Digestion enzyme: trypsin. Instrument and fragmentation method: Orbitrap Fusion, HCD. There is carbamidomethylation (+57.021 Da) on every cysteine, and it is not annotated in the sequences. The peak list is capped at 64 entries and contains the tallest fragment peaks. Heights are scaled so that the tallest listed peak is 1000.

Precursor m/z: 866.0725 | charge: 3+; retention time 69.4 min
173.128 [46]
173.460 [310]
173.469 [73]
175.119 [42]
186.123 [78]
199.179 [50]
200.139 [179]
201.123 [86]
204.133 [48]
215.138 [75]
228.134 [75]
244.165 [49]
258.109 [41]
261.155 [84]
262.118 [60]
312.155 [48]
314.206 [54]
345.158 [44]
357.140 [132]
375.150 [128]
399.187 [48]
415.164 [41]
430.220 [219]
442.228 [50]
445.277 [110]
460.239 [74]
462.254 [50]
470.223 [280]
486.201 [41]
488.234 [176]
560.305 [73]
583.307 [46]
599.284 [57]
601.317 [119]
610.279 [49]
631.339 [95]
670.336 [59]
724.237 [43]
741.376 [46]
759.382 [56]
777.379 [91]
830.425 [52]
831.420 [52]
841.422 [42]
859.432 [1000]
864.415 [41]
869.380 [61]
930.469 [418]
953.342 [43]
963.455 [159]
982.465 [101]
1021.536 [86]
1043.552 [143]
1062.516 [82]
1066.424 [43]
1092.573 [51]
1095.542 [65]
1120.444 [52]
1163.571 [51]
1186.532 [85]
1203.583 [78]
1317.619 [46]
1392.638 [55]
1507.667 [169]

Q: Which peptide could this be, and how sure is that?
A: ASDTIISAASCTTNCLAPMADALNK
ID confidence: secure, 99%

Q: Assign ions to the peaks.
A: 859.432 -> y8; 930.469 -> y9; 470.223 -> b5-H2O; 430.220 -> y8 2+; 200.139 -> internal LN-CO; 488.234 -> b5; 1043.552 -> y10; 357.140 -> b4-H2O; 375.150 -> b4; 601.317 -> b6; 445.277 -> y4; 631.339 -> y6; 201.123 -> internal IS; 261.155 -> y2; 1203.583 -> y11; 215.138 -> internal TI; 228.134 -> internal LN; 460.239 -> a5; 560.305 -> y5; 670.336 -> b7-H2O; 599.284 -> internal PMADAL; 759.382 -> b8; 314.206 -> internal IIS; 830.425 -> b9; 173.128 -> internal IS-CO; 583.307 -> b6-H2O; 741.376 -> b8-H2O; 1317.619 -> y12; 345.158 -> internal CLA; 841.422 -> y8-H2O; 415.164 -> internal PMAD; 486.201 -> internal PMADA; 258.109 -> internal ADA